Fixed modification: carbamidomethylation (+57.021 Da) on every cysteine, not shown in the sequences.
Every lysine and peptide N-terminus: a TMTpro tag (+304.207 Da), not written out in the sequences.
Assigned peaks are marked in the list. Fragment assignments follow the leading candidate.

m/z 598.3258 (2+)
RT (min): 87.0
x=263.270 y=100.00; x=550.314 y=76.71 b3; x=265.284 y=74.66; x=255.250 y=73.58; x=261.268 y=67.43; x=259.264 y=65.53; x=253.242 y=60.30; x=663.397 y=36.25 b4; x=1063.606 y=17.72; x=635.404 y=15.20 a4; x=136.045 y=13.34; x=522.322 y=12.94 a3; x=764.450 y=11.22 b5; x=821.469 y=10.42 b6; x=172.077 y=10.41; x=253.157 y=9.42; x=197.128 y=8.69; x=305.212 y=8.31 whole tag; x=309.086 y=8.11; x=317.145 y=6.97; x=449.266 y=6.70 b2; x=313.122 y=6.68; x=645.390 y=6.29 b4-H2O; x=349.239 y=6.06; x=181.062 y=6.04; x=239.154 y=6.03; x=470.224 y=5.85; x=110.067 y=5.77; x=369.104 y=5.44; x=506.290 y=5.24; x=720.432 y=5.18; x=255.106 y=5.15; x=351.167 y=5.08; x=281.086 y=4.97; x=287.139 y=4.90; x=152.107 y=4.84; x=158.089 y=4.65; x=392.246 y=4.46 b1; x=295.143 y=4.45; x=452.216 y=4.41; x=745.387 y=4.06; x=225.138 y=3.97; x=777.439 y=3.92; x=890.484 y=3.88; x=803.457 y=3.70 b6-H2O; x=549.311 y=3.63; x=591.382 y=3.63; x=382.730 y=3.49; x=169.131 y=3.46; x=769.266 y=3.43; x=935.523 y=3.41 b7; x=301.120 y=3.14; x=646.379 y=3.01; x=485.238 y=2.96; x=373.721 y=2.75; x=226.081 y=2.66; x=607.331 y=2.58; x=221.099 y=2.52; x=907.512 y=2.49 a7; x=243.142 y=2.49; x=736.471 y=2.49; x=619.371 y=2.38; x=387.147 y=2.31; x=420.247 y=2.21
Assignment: SGTITGNEL
Reliability: firm
Chemical formula: C44[13C]7H87N11[15N]2O19 | Monoisotopic mass: 1194.6417 Da | Cleavages seen: 7 of 8 | Termini: one end was not made by the enzyme

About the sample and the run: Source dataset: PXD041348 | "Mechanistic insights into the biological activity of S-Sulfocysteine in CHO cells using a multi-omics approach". In terms of species, the sample is from Cricetulus griseus. Experimental condition: run type: fraction series; strain: CHO-K1 GS; material: cells; extract: tryptic peptides, high pH reversed-phase fraction; fraction: fraction 1. Proteolysis: trypsin. Recorded on timsTOF Pro.